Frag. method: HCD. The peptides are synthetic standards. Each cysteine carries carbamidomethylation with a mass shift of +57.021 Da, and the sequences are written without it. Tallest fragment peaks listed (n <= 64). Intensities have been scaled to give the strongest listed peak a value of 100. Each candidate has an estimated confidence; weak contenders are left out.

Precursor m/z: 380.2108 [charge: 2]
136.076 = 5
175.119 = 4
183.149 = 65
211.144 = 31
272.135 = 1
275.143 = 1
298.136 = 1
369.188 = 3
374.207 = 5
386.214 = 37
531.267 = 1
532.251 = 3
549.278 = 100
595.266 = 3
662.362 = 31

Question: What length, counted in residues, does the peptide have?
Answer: Its length is 6 residues.

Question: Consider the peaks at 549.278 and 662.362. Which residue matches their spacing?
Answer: Measured gap 113.084 versus residue mass 113.084: a match to leucine or isoleucine (L/I).

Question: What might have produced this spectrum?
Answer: PIYPNR, fairly confident

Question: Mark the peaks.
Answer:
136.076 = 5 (imm. Y)
175.119 = 4 (y1)
183.149 = 65 (a2)
211.144 = 31 (b2)
272.135 = 1 (y2-NH3)
275.143 = 1 (y4²⁺)
298.136 = 1 (n/a)
369.188 = 3 (y3-NH3)
374.207 = 5 (b3)
386.214 = 37 (y3)
531.267 = 1 (y4-H2O)
532.251 = 3 (y4-NH3)
549.278 = 100 (y4)
595.266 = 3 (n/a)
662.362 = 31 (y5)